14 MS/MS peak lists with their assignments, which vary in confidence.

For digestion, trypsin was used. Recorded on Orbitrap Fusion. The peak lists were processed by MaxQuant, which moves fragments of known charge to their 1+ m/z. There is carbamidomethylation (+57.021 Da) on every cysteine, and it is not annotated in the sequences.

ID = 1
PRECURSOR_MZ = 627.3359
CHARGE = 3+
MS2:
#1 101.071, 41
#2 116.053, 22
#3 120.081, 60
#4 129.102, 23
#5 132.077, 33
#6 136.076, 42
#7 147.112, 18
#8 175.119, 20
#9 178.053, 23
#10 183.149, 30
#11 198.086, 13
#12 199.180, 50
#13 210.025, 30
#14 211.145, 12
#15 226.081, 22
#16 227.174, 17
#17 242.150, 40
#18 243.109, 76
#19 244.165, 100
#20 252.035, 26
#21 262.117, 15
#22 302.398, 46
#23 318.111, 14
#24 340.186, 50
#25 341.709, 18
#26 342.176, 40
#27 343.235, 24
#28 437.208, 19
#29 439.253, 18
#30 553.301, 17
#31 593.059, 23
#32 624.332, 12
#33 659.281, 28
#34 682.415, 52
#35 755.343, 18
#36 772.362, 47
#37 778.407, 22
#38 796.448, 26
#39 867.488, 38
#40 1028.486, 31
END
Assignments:
imm(Q): 101.071
y1-H2O: 129.102
y1: 147.112
internal PI-CO: 183.149
internal LL-CO: 199.180
internal PI: 211.145
b2-NH3: 226.081
internal LL: 227.174
internal LQ: 242.150
b2: 243.109
y2: 244.165
internal MEG: 318.111
internal PIE: 340.186
y6++: 341.709
b3: 342.176
y3: 343.235
internal PIEV: 439.253
b6: 659.281
y6: 682.415
b7-NH3: 755.343
b7: 772.362
y7: 796.448
y8: 867.488
Proposed sequence: NQVMEGLLQANPIEVPK (0.99)

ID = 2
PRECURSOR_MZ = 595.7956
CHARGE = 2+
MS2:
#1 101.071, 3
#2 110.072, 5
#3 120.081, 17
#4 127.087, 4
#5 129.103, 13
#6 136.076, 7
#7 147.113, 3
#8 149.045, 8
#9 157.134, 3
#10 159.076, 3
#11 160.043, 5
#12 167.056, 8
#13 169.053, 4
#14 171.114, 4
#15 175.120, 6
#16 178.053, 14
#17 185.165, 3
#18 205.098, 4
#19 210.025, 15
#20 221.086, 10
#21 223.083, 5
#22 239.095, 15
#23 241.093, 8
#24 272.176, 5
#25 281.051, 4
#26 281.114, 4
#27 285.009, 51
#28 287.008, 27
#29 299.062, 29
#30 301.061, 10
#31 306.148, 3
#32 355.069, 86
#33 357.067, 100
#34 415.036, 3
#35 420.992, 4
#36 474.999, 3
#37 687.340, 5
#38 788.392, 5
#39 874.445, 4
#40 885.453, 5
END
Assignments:
imm(F): 120.081
imm(Y): 136.076
y1: 175.120
b2: 205.098
b3: 306.148
y5: 687.340
y6: 788.392
y7: 885.453
Proposed sequence: FGTPTYVYSR (0.90)

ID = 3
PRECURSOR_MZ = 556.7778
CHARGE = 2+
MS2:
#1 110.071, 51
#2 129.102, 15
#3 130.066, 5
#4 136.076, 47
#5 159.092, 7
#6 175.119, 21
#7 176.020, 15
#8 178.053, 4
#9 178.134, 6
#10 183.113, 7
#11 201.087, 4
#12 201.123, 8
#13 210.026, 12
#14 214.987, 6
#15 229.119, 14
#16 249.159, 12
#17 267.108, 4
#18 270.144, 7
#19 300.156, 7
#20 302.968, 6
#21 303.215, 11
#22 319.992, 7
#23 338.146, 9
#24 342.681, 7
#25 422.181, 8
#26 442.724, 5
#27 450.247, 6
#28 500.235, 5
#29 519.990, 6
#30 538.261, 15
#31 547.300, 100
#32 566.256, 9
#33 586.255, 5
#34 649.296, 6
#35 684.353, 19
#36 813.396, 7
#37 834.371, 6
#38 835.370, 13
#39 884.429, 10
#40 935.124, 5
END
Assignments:
imm(H): 110.071
y1: 175.119
internal AE: 201.087
a2: 201.123
b2: 229.119
internal EH: 267.108
b3: 300.156
internal AEH: 338.146
y6++: 342.681
y8++: 442.724
y4: 450.247
y9++: 500.235
a5: 538.261
y5: 547.300
b5: 566.256
y6: 684.353
y7: 813.396
y8: 884.429
Proposed sequence: LDAEHPGFAR (0.99)

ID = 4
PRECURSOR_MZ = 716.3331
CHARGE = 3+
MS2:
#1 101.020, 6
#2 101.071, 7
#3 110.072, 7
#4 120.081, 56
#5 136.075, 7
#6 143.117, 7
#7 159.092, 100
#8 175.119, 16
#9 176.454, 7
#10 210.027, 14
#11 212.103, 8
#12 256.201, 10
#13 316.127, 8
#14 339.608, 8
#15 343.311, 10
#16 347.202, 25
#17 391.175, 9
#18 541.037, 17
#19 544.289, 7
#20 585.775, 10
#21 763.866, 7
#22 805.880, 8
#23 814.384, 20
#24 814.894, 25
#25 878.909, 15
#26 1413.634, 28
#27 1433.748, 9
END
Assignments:
imm(F): 120.081
imm(W): 159.092
y1: 175.119
internal WE: 316.127
y3: 347.202
b3: 391.175
y9++: 585.775
y13++: 763.866
y14-NH3++: 805.880
y14++: 814.384
y15++: 878.909
y12: 1413.634
Proposed sequence: FGWETLAGDEFERFDATR (0.90)

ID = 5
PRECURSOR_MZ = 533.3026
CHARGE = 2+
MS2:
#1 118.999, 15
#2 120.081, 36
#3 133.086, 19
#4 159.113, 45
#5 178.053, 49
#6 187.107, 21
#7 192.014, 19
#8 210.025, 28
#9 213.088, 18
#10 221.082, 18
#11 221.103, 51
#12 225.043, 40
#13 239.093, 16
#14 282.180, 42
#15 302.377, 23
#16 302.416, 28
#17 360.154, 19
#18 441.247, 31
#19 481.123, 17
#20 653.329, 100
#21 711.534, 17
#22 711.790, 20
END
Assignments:
imm(F): 120.081
a2: 159.113
b2: 187.107
internal PD: 213.088
b3-H2O: 282.180
internal PDF: 360.154
y3: 441.247
y5: 653.329
Proposed sequence: VSIIPDFFK (0.90)

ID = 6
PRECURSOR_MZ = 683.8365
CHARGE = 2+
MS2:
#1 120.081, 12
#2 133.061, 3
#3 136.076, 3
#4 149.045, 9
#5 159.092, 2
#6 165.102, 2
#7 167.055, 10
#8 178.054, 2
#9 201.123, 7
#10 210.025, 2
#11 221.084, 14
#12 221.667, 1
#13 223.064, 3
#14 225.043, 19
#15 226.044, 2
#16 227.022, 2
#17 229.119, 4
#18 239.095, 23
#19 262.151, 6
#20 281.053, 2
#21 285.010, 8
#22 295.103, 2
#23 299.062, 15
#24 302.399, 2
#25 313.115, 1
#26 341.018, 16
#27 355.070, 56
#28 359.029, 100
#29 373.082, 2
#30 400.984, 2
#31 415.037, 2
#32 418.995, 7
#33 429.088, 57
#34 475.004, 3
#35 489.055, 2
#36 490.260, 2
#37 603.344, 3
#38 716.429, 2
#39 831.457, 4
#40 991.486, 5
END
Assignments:
imm(F): 120.081
a2: 201.123
b2: 229.119
y2: 262.151
y4: 490.260
y5: 603.344
y6: 716.429
y7: 831.457
y8: 991.486
Proposed sequence: DLFCDLLLDSR (0.90)

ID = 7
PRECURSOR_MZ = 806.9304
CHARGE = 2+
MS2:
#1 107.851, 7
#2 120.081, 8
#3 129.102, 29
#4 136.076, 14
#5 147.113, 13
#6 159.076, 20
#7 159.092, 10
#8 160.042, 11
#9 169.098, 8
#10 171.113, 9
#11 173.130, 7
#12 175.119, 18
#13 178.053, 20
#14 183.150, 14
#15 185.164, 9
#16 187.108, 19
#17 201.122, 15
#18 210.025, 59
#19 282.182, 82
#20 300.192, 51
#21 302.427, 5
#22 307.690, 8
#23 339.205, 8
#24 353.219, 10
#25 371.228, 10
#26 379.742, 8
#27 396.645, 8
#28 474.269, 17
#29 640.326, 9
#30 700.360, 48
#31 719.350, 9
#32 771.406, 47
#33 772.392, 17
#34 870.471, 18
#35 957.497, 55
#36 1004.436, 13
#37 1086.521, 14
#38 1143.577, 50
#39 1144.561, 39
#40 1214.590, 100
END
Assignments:
b2-H2O: 169.098
internal VA: 171.113
internal SL-CO: 173.130
y1: 175.119
b2: 187.108
internal SL: 201.122
b3-H2O: 282.182
b3: 300.192
internal SLVA: 371.228
y4: 474.269
y6: 700.360
y7: 771.406
y8: 870.471
y9: 957.497
y10: 1086.521
y11: 1143.577
y12: 1214.590
Proposed sequence: VSLVAGESVAPEAVER (0.99)

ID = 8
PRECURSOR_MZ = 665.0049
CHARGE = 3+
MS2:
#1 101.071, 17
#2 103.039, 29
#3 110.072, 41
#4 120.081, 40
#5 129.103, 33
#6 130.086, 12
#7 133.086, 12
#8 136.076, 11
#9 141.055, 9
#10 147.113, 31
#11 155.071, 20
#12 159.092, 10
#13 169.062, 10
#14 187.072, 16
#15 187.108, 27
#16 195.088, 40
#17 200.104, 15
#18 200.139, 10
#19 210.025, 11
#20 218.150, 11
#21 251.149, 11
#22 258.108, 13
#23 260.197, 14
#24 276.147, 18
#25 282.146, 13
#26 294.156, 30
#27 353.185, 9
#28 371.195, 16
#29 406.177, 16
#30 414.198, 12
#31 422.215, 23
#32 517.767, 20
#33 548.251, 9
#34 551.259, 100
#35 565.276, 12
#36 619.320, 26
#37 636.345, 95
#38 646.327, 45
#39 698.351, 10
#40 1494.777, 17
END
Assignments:
imm(Q): 101.071
imm(F): 120.081
y1-H2O: 129.103
y1-NH3: 130.086
y1: 147.113
b2-H2O: 169.062
b2: 187.072
y2-H2O: 200.139
y2: 218.150
b3-H2O: 282.146
b4-H2O: 353.185
b4: 371.195
y9++: 517.767
y12++: 698.351
y13: 1494.777
Proposed sequence: EGLAQVVFDPDRAETFAK (0.90)

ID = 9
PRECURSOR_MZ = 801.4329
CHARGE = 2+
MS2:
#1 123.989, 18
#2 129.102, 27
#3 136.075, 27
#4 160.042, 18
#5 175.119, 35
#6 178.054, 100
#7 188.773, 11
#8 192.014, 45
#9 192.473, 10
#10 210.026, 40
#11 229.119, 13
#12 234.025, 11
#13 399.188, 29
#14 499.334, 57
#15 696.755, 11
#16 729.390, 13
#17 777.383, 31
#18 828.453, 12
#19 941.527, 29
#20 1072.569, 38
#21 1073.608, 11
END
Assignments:
y1: 175.119
b2: 229.119
b4-H2O: 399.188
y4: 499.334
y6: 729.390
y7: 828.453
y8: 941.527
y9: 1072.569
Proposed sequence: LDSTIMLVDDPVKR (0.99)

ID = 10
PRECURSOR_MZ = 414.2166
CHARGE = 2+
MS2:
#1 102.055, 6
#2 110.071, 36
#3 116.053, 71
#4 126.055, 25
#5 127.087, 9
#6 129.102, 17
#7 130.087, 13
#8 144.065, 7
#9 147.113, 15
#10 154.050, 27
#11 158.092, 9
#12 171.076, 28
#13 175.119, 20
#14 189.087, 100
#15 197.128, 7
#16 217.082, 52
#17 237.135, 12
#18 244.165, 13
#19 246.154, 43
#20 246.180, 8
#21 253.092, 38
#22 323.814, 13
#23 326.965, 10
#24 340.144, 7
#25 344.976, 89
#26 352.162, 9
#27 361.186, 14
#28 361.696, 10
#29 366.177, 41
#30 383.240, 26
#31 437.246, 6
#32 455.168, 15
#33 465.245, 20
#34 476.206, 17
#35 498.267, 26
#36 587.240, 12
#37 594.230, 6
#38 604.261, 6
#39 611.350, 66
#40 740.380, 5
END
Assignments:
imm(E): 102.055
imm(H): 110.071
y1-H2O: 129.102
y1-NH3: 130.087
y1: 147.113
a2: 189.087
b2: 217.082
y2: 246.180
internal DHV: 352.162
y6-H2O++: 361.696
internal IDH: 366.177
y3: 383.240
internal IDHV: 465.245
y4: 498.267
y5: 611.350
Proposed sequence: SEIDHVK (0.95)

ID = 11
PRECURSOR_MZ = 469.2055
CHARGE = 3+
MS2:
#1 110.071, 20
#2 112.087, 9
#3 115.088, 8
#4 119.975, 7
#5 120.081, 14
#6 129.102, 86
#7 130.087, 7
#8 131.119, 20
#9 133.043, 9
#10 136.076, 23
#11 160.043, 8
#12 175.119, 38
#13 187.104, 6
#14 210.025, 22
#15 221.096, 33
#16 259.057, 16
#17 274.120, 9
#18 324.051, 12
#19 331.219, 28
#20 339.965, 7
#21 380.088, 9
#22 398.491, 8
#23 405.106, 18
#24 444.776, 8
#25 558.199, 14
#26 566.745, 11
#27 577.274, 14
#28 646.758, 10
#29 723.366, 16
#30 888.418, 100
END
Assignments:
imm(R-NH3): 112.087
imm(C(cam)): 133.043
y1: 175.119
b2: 274.120
y2: 331.219
internal CED: 405.106
internal PTDED: 558.199
y9++: 566.745
y10++: 646.758
y7: 888.418
Proposed sequence: ICEDPTDEDRR (0.85)

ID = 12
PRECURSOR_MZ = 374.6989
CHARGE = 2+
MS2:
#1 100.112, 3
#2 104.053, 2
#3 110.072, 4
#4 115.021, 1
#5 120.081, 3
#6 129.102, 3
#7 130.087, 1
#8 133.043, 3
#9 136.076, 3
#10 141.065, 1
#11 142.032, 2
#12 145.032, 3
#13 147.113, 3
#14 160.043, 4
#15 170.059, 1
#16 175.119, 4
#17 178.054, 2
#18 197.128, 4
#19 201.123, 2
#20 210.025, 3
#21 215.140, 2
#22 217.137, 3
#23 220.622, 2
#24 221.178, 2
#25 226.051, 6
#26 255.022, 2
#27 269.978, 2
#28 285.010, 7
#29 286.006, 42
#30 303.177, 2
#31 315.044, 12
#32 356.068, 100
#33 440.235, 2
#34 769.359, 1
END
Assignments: none
Proposed sequence: none found

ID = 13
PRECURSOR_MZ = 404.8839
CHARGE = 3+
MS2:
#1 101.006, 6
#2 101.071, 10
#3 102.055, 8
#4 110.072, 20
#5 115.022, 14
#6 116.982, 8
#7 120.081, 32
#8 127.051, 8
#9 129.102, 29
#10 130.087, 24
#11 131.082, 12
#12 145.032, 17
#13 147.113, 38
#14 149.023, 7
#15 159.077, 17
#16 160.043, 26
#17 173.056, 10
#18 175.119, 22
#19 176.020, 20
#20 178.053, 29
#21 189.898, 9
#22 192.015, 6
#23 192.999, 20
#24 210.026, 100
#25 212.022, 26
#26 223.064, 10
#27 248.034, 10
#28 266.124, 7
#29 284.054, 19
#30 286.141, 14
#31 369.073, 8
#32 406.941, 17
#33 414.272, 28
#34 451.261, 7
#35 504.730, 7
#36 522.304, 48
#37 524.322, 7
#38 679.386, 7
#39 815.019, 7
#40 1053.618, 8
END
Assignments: none
Proposed sequence: not identified

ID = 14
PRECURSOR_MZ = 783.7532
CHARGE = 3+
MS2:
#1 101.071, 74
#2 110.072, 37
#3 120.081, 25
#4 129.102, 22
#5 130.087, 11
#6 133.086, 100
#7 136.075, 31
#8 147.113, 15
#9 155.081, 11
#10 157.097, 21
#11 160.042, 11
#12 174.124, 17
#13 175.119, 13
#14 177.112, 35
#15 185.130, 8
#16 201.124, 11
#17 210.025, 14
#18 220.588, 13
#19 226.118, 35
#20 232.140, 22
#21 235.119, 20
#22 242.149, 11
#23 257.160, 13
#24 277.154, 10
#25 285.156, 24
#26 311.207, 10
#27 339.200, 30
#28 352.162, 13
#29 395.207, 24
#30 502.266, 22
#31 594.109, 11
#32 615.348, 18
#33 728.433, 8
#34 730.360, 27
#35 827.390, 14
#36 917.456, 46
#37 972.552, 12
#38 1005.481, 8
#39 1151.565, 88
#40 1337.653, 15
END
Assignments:
imm(Q): 101.071
imm(H): 110.072
a2: 129.102
y1-NH3: 130.087
imm(Y): 136.075
y1: 147.113
b2: 157.097
internal PGA: 226.118
internal GAL: 242.149
a3: 257.160
b3: 285.156
internal PGAL: 339.200
internal PGALY: 502.266
internal PGALYL: 615.348
y8: 917.456
y10: 1151.565
Proposed sequence: VGQPGALYLLSVPHPTSEDLQK (0.90)